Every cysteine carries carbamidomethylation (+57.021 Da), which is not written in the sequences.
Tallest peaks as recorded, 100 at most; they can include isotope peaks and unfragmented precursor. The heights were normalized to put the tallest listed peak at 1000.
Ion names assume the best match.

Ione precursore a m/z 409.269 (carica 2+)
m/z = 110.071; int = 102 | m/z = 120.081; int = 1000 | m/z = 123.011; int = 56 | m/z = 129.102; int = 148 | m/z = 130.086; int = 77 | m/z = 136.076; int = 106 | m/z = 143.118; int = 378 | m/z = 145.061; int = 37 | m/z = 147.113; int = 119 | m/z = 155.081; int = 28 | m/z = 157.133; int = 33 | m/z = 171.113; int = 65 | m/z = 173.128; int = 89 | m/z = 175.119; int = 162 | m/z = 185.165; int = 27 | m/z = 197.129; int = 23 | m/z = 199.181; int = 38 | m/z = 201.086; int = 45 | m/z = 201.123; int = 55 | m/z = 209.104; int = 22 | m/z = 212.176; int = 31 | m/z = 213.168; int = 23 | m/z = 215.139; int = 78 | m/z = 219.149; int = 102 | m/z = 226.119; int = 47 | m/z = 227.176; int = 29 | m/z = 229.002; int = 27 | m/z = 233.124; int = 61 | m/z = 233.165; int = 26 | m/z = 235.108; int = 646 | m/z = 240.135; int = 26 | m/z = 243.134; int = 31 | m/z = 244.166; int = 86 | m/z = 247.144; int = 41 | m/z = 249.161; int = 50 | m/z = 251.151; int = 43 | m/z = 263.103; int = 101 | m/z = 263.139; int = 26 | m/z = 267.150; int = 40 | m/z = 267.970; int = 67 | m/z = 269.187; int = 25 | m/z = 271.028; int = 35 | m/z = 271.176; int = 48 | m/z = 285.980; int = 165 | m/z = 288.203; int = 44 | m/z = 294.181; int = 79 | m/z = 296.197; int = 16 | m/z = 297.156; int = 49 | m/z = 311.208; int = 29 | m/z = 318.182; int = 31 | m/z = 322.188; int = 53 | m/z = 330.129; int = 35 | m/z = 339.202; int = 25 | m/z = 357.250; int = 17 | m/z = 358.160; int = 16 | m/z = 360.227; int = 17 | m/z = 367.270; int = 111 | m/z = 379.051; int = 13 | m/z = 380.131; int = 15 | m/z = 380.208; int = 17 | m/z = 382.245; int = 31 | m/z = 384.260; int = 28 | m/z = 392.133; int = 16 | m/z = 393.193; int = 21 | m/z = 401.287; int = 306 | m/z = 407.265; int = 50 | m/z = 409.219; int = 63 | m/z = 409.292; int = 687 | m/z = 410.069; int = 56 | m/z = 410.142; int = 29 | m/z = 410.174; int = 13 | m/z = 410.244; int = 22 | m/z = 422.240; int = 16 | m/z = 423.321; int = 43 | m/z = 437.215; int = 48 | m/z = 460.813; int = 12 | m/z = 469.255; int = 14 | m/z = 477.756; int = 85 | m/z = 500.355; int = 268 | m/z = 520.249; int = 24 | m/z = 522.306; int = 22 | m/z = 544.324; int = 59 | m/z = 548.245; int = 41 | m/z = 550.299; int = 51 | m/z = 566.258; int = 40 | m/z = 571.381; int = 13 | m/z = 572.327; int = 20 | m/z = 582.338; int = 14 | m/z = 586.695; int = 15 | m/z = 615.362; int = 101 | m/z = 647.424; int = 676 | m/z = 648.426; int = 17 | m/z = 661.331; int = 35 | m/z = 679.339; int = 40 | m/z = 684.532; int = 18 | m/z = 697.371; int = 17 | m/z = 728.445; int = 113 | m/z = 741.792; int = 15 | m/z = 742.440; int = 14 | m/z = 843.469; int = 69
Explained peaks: y1 +R 175.119, y2 +L 288.203, y3 +L 401.287, y4 +V 500.355, y5 +F 647.424, b2 +GI 171.113, b3 +F 318.182, y2-NH3 271.176, y3-NH3 384.260, a2 143.118, internal LL-CO 199.181, internal FV-CO 219.149, internal LL 227.176, internal FV 247.144, internal IFV 360.227, immonium F 120.081, y5+i 648.426
Assignment: GIFVLLR (95%)
Chemical formula: C40H68N10O8 | Calculated monoisotopic mass: 816.5222 Da | Cleavages seen: 5 of 6 | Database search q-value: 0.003 | Order not shown by the fragments: G1-I2

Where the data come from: Proteins were cut into peptides with trypsin. The instrument was Orbitrap Exploris 480.